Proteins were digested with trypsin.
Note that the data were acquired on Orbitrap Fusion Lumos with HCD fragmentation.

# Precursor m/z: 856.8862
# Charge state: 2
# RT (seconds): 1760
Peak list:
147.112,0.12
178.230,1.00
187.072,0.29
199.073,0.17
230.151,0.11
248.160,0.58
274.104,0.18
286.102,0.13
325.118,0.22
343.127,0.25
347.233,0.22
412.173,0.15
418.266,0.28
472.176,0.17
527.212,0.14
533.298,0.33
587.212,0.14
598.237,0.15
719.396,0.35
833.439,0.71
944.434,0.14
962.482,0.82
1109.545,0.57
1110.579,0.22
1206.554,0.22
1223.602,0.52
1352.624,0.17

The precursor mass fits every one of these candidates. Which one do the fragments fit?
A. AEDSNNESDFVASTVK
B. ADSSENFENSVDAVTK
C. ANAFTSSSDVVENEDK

B

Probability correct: 99%
Fragment matches: 962.482 is y9; 833.439 is y8; 248.160 is y2; 1109.545 is y10; 1223.602 is y11; 719.396 is y7; 533.298 is y5; 187.072 is b2; 418.266 is y4; 343.127 is b4-18; 1206.554 is y11-17; 347.233 is y3; 274.104 is b3; 1352.624 is y12; 472.176 is b5-18; 147.112 is y1; 230.151 is y2-18